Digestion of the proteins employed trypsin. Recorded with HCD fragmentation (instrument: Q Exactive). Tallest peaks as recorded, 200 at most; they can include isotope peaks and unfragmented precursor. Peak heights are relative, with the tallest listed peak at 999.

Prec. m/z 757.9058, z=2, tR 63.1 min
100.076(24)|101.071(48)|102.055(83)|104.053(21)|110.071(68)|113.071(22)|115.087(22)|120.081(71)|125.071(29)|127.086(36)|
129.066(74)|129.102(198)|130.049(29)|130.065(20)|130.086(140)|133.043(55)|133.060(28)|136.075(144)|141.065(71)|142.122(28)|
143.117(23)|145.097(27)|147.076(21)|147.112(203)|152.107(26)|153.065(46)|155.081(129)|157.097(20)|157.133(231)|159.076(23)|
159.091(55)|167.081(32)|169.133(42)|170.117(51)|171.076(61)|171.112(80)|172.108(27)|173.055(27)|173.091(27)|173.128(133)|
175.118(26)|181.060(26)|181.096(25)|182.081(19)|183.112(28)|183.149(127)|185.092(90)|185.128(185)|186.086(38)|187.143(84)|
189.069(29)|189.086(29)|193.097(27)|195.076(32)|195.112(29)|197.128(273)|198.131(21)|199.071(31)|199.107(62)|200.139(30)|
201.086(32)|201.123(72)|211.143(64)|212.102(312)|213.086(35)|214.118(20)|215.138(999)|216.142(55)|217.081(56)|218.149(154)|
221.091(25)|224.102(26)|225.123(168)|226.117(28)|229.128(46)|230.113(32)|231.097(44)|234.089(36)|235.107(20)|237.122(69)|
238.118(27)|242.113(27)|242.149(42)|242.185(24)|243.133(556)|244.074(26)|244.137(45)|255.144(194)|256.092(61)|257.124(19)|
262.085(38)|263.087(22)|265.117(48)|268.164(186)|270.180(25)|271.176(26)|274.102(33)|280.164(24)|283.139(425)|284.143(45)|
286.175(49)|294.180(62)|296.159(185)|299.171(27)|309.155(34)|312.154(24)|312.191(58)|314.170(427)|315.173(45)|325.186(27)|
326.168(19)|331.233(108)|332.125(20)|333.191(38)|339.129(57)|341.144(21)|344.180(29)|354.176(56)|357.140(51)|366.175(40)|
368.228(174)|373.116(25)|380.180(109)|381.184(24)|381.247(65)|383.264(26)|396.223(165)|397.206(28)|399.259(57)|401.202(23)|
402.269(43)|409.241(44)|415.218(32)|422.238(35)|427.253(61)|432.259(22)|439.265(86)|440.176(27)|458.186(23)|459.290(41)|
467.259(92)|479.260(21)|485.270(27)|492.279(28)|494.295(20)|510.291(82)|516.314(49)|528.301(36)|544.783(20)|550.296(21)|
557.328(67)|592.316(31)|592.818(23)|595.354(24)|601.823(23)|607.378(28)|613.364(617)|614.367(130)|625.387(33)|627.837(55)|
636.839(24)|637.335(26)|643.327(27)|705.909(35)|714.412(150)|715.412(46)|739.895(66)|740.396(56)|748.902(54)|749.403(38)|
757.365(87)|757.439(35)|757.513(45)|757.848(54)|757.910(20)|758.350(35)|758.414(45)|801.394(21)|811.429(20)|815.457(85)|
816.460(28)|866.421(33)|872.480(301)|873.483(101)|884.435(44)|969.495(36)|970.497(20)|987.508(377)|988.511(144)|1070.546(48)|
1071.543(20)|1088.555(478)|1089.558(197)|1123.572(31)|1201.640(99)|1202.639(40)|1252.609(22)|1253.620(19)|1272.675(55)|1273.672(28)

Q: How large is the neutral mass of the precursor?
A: Using (m/z − 1.00728) × 2, the mass is 1513.797 Da.

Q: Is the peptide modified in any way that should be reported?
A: No modification to report.

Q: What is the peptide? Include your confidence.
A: ELALTDGTTPGGALAK
Assignment confidence: 99%
Alternatives: nothing close

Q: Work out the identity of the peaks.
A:
y1 +K: 147.112
y2 +A: 218.149
y3 +L: 331.233
y4 +A: 402.269
y5 +G: 459.290
y6 +G: 516.314
y7 +P: 613.364
y8 +T: 714.412
y9 +T: 815.457
y10 +G: 872.480
y11 +D: 987.508
y12 +T: 1088.555
y12++: 544.783
y13 +L: 1201.640
y14 +A: 1272.675
y14++: 636.839
b2 +EL: 243.133
b3 +A: 314.170
b4 +L: 427.253
b5 +T: 528.301
b6 +D: 643.327
b8 +GT: 801.394
y1-H2O: 129.102
y1-NH3: 130.086
y2-H2O: 200.139
y2-NH3: 201.123
y11-H2O: 969.495
y12-H2O: 1070.546
y13-H2O++: 592.316
y14-H2O++: 627.837
b2-H2O: 225.123
b3-H2O: 296.159
b4-H2O: 409.241
b5-H2O: 510.291
b9-H2O: 884.435
a1: 102.055
a2: 215.138
a3: 286.175
a4: 399.259
prec-H2O++: 748.902
internal GA-CO: 101.071
internal PG-CO: 127.086
internal GA: 129.066
internal GT-H2O: 141.065
internal PG: 155.081
internal LA-CO: 157.133
internal GT: 159.076
internal TP-CO: 171.112
internal DG: 173.055
internal TP-H2O: 181.096
internal LA: 185.128
internal GGA: 186.086
internal TD-CO: 189.086
internal TD-H2O: 199.071
internal TP: 199.107
internal PGG: 212.102
internal TD: 217.081
internal GAL: 242.149
internal TDG-H2O: 256.092
internal TDG: 274.102
internal PGGA: 283.139
internal GGAL: 299.171
internal PGGAL: 396.223
internal ALTD: 401.202
internal PGGALA: 467.259
a2 isotope: 216.142
b2 isotope: 244.137
internal PGGA isotope: 284.143
b3 isotope: 315.173
y13-H2O++ isotope: 592.818
y7 isotope: 614.367
y14++ isotope: 637.335
y8 isotope: 715.412
prec-H2O++ isotope: 749.403
y9 isotope: 816.460
y10 isotope: 873.483
y11-H2O isotope: 970.497
y11 isotope: 988.511
y12-H2O isotope: 1071.543
y12 isotope: 1089.558
y13 isotope: 1202.639
y14 isotope: 1273.672